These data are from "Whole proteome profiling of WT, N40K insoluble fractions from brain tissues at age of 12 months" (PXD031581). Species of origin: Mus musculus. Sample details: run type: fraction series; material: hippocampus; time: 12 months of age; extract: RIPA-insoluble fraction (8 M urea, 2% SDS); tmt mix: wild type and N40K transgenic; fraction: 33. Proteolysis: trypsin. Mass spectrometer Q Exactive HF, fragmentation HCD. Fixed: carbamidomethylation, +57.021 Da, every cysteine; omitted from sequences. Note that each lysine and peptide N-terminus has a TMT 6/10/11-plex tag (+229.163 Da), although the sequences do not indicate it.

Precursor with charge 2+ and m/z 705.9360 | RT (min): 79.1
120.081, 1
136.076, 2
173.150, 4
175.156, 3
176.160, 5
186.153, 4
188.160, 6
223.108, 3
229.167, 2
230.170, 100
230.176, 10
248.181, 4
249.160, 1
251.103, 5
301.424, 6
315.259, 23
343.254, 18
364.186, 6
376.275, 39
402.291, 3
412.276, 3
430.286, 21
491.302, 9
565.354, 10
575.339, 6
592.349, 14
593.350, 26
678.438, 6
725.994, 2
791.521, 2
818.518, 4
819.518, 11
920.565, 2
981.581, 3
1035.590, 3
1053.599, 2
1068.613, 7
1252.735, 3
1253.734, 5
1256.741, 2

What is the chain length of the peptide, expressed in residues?
8 residues.

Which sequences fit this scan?
ISYLLTDK, 99%

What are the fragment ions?
y1	376.275
y2	491.302
y3	592.349
y5	818.518
y6	981.581
y7	1068.613
b1	343.254
b2	430.286
b3	593.350
b5	819.518
b6	920.565
b7	1035.590
b2-H2O	412.276
b3-H2O	575.339
a1	315.259
a2	402.291
a3	565.354
a5	791.521
internal SY-CO	223.108
internal SY	251.103
internal SYL	364.186
Imm-Y	136.076
cleaved tag	230.170

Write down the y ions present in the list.
y1, y2, y3, y5, y6 and y7.

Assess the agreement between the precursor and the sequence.
A theoretical m/z of 705.9341 puts the error at +2.8 ppm.

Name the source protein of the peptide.
Probable phospholipid-transporting ATPase IIA (Atp9a, O70228), residues 385 to 392.